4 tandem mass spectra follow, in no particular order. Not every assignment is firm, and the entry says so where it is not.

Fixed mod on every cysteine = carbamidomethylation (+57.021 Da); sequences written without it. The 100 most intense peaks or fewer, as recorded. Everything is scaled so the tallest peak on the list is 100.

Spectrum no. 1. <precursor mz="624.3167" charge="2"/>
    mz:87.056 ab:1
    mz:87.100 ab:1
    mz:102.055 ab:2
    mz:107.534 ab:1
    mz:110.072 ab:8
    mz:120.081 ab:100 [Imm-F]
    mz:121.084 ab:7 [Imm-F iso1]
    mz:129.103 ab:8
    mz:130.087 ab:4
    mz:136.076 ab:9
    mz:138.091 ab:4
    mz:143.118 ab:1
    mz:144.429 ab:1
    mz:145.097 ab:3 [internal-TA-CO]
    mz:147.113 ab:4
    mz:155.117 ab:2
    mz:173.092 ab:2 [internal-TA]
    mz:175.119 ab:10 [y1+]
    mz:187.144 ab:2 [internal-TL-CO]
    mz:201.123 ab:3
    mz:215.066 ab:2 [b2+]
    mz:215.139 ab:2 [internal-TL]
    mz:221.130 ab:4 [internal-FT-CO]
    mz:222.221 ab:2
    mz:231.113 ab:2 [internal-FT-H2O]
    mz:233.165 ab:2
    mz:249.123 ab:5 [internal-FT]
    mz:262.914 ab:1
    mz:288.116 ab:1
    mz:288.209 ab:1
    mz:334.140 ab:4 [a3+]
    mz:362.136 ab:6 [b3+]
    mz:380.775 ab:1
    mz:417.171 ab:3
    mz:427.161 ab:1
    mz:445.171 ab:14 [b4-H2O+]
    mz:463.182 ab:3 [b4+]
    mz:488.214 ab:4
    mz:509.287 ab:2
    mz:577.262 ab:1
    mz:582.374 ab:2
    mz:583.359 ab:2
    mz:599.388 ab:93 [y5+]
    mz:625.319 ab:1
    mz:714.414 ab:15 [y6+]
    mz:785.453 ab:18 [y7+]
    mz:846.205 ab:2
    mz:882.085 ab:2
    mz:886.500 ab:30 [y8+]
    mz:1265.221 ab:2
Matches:
#1 [Formyl]-DAFTADPTLLR [good]
Error: -0.4 ppm; Share of listed intensity explained: 80%; Bond coverage: 6 of 10; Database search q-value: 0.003; Residues the ladder does not order: D1-A2, P7-L10

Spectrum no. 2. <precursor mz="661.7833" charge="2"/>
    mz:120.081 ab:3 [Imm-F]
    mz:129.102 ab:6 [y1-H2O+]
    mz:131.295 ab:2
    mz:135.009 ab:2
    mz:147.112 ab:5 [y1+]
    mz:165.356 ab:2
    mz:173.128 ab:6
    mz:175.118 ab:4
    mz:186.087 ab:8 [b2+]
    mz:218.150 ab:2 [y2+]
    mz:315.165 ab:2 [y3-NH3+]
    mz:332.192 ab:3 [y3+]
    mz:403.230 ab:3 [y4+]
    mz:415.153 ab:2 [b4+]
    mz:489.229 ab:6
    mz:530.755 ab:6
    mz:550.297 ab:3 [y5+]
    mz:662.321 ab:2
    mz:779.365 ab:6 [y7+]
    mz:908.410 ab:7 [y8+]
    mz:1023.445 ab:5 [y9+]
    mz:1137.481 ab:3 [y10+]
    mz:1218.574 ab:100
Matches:
#1 ANNN[Deamidated]EDNFANAK [good]
#2 ANN[Deamidated]NEDNFANAK [speculative]
The site of the modification is ambiguous.
Error: -1.1 ppm; Share of listed intensity explained: 31%; Bond coverage: 9 of 11; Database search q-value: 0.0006; Protein: Tetratricopeptide TPR_2 repeat protein (Fjoh_2585, A5FGQ1); Residues the ladder does not order: A1-N2, D6-N7

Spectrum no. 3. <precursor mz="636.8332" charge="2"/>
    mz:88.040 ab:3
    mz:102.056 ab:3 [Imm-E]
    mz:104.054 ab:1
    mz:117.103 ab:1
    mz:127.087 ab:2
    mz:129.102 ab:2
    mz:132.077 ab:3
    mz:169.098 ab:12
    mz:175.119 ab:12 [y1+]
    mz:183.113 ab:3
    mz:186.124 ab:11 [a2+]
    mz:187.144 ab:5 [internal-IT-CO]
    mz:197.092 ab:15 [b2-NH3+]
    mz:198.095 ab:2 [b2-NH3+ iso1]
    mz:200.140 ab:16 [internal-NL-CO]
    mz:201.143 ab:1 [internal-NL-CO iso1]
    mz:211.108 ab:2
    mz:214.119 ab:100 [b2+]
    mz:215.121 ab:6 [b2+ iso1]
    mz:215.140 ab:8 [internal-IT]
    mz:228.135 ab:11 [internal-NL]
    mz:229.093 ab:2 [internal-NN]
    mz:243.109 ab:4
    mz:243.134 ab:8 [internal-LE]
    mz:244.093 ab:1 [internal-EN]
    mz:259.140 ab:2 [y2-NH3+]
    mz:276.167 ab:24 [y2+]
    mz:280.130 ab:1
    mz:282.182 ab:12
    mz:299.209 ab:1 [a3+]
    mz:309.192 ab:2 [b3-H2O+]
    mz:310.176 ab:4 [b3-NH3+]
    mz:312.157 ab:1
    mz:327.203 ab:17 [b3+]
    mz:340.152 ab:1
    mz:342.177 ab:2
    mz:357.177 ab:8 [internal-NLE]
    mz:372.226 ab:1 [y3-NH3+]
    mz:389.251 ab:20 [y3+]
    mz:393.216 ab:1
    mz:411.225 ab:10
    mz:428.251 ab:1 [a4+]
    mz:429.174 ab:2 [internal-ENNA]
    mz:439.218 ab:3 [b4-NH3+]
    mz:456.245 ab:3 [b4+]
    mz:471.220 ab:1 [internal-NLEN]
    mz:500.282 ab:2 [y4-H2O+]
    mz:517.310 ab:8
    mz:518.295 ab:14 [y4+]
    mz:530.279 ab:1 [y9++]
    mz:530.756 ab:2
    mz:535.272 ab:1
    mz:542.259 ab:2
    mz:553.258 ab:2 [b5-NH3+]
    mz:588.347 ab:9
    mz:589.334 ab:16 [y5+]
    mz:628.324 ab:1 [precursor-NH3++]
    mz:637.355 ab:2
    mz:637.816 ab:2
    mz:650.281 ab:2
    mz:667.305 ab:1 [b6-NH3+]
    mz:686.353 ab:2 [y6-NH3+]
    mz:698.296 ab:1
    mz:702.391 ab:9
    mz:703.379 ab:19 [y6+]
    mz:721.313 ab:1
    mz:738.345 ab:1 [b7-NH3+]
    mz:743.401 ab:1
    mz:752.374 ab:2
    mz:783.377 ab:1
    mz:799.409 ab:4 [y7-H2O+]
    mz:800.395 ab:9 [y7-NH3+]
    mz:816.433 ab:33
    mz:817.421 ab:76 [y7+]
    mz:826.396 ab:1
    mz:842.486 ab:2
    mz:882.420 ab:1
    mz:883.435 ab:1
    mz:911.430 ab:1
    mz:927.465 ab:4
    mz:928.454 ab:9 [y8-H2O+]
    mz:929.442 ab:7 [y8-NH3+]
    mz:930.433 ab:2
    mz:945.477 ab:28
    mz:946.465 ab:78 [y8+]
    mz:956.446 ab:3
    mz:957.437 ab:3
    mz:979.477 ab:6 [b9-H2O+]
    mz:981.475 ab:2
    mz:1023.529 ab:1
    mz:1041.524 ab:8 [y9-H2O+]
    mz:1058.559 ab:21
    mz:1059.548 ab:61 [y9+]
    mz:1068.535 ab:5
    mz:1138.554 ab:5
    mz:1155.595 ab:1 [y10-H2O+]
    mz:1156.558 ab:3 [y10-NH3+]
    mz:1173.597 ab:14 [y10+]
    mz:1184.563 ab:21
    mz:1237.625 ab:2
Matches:
#1 VNLENNAQ[Deamidated]ITR [fair]
#2 VNLENN[Deamidated]AQITR [speculative]
The site of the modification is ambiguous.
Protein: RemA (remA, A5FLS4)

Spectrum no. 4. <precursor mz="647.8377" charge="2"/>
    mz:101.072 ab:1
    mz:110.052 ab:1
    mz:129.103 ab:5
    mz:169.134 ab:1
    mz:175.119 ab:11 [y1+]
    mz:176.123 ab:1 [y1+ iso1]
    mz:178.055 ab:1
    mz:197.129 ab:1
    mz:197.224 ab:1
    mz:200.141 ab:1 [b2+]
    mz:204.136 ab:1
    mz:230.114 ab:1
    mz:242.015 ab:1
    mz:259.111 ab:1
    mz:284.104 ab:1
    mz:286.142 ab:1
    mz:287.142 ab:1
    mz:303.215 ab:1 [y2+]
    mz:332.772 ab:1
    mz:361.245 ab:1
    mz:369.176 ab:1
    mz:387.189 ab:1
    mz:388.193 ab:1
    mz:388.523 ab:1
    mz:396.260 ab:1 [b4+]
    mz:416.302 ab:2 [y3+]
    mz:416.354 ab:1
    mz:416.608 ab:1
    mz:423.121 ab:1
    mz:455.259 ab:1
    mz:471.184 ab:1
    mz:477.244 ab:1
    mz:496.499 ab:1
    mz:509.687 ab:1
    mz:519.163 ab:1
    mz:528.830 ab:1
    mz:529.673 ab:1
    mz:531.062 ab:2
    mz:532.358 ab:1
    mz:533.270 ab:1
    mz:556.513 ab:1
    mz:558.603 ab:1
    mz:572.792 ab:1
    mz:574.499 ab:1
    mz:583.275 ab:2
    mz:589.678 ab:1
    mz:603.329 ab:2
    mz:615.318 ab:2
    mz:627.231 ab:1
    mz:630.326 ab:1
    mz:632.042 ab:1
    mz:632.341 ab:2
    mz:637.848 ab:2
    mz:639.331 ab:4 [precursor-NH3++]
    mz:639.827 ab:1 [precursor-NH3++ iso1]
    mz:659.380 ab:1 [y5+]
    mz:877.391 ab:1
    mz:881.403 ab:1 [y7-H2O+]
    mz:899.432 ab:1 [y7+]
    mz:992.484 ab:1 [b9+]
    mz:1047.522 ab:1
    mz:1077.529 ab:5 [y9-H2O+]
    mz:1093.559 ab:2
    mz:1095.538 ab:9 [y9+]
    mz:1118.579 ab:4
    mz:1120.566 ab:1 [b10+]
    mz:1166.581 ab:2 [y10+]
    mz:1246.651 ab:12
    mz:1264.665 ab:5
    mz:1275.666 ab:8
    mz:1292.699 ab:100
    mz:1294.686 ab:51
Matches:
#1 KAPVSENELKR + an aluminium ion in place of three protons (+23.958 Da) (site open) [good]

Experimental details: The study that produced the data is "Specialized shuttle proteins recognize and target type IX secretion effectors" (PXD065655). The specimen is from Flavobacterium johnsoniae. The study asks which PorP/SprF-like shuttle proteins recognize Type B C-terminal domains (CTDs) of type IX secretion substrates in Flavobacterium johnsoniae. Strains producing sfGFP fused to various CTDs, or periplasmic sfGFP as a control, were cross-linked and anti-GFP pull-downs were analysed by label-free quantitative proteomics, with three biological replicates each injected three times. The digestion used trypsin. Mass spectrometer used: Q Exactive Plus. Peaks come from MaxQuant's processed lists, in which most multiply charged fragments are given as 1+.